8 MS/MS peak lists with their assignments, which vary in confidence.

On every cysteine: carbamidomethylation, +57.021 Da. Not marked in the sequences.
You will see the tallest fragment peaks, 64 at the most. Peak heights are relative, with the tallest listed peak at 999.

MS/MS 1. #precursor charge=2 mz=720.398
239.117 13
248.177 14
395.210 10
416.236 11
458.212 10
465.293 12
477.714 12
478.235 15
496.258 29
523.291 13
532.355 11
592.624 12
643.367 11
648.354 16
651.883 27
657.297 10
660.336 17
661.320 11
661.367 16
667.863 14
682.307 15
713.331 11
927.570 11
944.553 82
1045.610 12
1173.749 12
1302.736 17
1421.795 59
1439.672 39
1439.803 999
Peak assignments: no ion series assigned
Top hit: not identified

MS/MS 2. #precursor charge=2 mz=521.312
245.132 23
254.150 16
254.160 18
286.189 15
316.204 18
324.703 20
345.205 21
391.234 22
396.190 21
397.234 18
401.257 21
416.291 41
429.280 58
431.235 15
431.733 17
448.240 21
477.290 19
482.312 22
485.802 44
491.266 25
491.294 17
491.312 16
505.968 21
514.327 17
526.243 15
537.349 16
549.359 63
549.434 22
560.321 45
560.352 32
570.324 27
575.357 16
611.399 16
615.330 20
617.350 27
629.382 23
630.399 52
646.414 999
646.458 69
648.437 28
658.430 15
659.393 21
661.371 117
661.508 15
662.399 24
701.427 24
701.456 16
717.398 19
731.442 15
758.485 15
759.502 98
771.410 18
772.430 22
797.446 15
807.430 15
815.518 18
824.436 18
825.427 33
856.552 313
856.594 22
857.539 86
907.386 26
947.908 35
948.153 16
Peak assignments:
ion	m/z
int(PF)	245.132
y2-NH3	286.189
y8-NH3 2+	477.290
y8 2+	485.802
y4	549.359
y5-NH3	629.382
y5	646.414
y6	759.502
y7	856.552
Top hit: ANPLPFVKR
Certainty: probable
Matched intensity: 53%
Backbone bonds with an ion: 5 of 8

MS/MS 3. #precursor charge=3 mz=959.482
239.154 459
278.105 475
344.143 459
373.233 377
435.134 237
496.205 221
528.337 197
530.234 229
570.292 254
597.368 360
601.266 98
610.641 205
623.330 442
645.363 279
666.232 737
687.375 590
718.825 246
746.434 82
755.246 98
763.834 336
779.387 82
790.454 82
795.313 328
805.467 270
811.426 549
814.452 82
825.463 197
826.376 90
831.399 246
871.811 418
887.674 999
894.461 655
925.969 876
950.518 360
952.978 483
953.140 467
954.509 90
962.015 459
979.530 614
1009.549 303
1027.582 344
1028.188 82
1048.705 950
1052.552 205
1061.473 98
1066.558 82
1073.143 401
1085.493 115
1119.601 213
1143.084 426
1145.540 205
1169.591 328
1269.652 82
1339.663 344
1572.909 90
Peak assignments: no ion series assigned
Top hit: unassigned

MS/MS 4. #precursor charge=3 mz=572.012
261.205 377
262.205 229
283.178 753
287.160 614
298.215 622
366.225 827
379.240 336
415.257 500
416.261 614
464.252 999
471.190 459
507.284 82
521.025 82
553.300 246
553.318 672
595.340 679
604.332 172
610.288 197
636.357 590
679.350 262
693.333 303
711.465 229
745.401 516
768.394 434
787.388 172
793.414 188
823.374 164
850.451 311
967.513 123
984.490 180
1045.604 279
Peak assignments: no ion series assigned
Top hit: none found

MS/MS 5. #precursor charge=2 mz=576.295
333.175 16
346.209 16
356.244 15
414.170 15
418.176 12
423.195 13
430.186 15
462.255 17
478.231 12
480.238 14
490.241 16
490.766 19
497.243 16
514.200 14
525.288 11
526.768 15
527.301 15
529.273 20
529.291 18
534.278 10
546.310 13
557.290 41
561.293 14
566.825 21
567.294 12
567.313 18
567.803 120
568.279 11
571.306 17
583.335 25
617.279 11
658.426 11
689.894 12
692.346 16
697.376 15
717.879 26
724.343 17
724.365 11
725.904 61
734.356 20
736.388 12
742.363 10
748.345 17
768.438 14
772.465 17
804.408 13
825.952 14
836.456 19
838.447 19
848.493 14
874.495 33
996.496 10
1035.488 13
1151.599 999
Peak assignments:
ion	m/z
y4	478.231
b9-H2O 2+	480.238
y9 2+	526.768
b5	527.301
precursor-H2O 2+	567.294
y6	724.365
y9-NH3	1035.488
Top hit: VGRDVFESSR
Certainty: likely

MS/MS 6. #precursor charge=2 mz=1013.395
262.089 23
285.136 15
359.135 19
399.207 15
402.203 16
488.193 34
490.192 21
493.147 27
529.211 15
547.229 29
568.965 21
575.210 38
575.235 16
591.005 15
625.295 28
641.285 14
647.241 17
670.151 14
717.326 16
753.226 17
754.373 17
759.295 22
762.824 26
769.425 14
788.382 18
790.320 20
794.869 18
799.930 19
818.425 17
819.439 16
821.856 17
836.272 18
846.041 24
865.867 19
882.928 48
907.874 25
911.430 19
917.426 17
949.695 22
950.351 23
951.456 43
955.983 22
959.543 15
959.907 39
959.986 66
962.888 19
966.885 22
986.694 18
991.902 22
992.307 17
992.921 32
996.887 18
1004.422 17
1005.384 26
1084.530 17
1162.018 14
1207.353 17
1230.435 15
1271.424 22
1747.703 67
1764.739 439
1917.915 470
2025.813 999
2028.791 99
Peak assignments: no ion series assigned
Top hit: no peptide assigned

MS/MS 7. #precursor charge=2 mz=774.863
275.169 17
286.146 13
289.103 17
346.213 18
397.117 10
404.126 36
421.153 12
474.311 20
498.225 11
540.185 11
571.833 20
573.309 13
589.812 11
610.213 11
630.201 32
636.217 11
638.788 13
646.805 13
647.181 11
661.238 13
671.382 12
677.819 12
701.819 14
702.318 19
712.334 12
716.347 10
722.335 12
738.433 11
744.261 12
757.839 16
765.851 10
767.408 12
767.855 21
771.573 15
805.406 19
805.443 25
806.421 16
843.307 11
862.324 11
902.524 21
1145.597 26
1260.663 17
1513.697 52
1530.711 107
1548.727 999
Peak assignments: no ion series assigned
Top hit: no reliable match

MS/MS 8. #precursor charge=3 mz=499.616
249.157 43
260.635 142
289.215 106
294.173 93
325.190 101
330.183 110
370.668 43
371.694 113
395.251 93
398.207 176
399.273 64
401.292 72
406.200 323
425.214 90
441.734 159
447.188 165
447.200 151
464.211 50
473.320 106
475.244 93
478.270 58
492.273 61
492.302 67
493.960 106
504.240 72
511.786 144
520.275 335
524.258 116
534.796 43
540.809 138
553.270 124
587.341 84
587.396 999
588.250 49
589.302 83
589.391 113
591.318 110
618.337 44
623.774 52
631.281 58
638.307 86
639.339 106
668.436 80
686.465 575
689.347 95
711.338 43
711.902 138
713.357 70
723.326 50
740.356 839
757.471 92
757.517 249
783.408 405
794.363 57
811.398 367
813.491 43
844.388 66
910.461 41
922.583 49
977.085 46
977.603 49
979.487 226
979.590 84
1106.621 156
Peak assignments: no ion series assigned
Top hit: no peptide assigned

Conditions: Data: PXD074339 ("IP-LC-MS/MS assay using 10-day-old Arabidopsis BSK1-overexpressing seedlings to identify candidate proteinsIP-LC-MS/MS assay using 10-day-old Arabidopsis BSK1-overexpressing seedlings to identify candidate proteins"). Taxonomy: Arabidopsis thaliana. Conditions of this sample: material: seedlings; time: 10 days; extract: anti-GFP immunoprecipitation. The enzyme used for digestion was trypsin. Acquisition details: instrument timsTOF Pro, fragmentation CID.